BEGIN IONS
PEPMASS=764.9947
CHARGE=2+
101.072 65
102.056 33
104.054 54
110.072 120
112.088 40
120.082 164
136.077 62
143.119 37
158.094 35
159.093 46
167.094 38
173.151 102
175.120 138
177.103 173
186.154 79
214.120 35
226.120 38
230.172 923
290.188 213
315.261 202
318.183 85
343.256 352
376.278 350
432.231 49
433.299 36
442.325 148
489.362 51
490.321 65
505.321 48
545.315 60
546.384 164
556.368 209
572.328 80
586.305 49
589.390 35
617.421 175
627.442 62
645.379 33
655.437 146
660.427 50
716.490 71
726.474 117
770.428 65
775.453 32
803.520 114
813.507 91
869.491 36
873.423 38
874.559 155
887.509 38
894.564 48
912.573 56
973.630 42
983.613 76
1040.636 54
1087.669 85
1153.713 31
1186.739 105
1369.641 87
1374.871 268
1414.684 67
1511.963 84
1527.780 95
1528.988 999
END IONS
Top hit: [TMT6plex]-IVNVASVAGLK[TMT6plex]
Chance of being right: 0.99
Modifications: a TMT 6/10/11-plex tag on the N-terminus and a TMT 6/10/11-plex tag on K11
Elemental formula: C64[13C]8H127N15[15N]2O18
Monoisotopic mass: 1527.9754 Da
Error: -0.4 ppm
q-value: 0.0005
Source protein: SDR family oxidoreductase (H16_A1325, Q0KC06)
Protein's organism: Cupriavidus necator
Precursor neutral mass: 1527.975 Da
Order not shown by the fragments: none
Peak labels: 230.172 -> intact tag, 315.261 -> a1, 343.256 -> b1, 376.278 -> y1, 442.325 -> b2, 489.362 -> y2, 546.384 -> y3, 556.368 -> b3, 617.421 -> y4, 627.442 -> a4, 655.437 -> b4, 716.490 -> y5, 726.474 -> b5, 803.520 -> y6, 813.507 -> b6, 874.559 -> y7, 894.564 -> b7-H2O, 912.573 -> b7, 973.630 -> y8, 983.613 -> b8, 1040.636 -> b9, 1087.669 -> y9, 1153.713 -> b10, 1186.739 -> y10, 1528.988 -> parent

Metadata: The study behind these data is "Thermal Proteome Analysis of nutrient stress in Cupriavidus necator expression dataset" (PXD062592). Organism of origin: Cupriavidus necator H16. Sample conditions: strain: H16; material: cells. Peptides were generated by digestion with trypsin. The mass spectrometer used for acquisition was Q Exactive. The software merged each recognised isotope cluster into one peak at charge 1.